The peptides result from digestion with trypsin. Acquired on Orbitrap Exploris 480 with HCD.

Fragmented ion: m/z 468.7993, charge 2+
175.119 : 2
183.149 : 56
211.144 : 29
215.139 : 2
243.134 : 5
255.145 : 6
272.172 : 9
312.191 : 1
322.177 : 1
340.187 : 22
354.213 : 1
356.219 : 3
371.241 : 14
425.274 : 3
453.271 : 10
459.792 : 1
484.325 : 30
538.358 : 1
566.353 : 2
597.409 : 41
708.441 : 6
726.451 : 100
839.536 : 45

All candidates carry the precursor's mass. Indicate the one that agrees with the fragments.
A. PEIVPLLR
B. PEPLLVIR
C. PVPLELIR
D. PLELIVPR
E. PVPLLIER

Option D: PLELIVPR. The matched b and y ions number 4 for A, 2 for B, 2 for C, 11 for D and 2 for E.

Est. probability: 99%
Annotation: 726.451 is y6; 183.149 is a2; 839.536 is y7; 597.409 is y5; 484.325 is y4; 211.144 is b2; 340.187 is b3; 371.241 is y3; 453.271 is b4; 272.172 is y2; 708.441 is y6-H2O; 255.145 is y2-NH3; 243.134 is internal LE; 356.219 is internal LEL; 425.274 is a4; 175.119 is y1; 215.139 is internal LE-CO; 566.353 is b5; 459.792 is precursor-H2O²⁺; 312.191 is a3; 354.213 is y3-NH3; 538.358 is a5; 322.177 is b3-H2O